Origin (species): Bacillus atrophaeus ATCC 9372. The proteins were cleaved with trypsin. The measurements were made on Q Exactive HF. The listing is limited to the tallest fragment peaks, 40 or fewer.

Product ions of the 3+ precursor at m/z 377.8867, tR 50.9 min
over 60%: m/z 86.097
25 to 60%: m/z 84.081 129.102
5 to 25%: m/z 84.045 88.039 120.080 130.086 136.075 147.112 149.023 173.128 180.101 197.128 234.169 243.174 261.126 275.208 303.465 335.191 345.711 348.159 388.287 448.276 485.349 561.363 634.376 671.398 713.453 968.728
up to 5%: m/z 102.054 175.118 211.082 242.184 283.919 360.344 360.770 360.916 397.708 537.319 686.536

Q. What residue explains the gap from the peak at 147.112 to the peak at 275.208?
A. The gap comes to 128.096. The residue that fits is lysine (K), residue mass 128.095.

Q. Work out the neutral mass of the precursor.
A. The m/z less the proton mass (1.00728), all multiplied by 3, is 1130.638 Da.

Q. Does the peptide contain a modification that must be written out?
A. Yes. Modification(s): oxidation on M2.

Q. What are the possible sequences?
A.
- IM[Oxidation]SLADPLKK [99%]

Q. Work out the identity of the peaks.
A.
imm K-17 84.081
imm L/I 86.097
imm D 88.039
y1-18 129.102
y1-17 130.086
y1 147.112
b2-64 197.128
internal LK 242.184
y4(2+) 243.174
b2 261.126
y2 275.208
b3 348.159
y3 388.287
y4 485.349
y6 671.398